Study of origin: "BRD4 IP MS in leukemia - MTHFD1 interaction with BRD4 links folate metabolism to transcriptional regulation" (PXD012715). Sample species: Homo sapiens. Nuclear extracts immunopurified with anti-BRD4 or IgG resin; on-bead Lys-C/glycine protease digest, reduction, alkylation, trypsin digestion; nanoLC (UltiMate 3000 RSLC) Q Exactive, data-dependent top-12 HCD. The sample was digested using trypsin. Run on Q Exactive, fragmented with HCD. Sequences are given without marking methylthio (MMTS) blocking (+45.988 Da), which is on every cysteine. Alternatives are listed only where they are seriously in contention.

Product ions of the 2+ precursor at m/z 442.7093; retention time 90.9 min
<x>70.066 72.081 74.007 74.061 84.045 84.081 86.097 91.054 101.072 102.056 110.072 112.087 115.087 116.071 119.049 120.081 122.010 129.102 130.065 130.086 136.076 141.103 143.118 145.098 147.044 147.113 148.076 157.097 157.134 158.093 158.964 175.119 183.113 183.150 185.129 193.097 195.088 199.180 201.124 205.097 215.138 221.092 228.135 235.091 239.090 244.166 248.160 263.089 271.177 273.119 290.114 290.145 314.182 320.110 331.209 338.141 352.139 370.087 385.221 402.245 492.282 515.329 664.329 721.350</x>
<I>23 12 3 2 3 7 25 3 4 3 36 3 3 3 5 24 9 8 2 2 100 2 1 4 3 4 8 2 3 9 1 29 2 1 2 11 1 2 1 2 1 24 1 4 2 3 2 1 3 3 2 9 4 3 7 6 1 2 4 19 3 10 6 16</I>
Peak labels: imm Y at 136.076, y1 at 175.119, imm L/I at 86.097, b2 at 221.092, y4 at 402.245, y7 at 721.350, imm V at 72.081, a2 at 193.097, y5 at 515.329, y1-NH3 at 158.093, int. GV-CO at 129.102, y3 at 331.209, y6 at 664.329, y3-NH3 at 314.182, int. CL-CO at 235.091, y4-NH3 at 385.221, int. LA-CO at 157.134, imm R-NH3 at 112.087, int. GCL at 320.110, b3 at 370.087, int. GV at 157.097, int. LA at 185.129, int. CL at 263.089, int. AGV at 228.135
Leading candidate: YGCLAGVR (0.99)
Mods: only the fixed ones; Elemental formula: C37H61N11O10S2; Backbone bonds with an ion: 6 of 7; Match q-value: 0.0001; From protein: Protein RCC2 (RCC2, Q9P258); Location: 142-149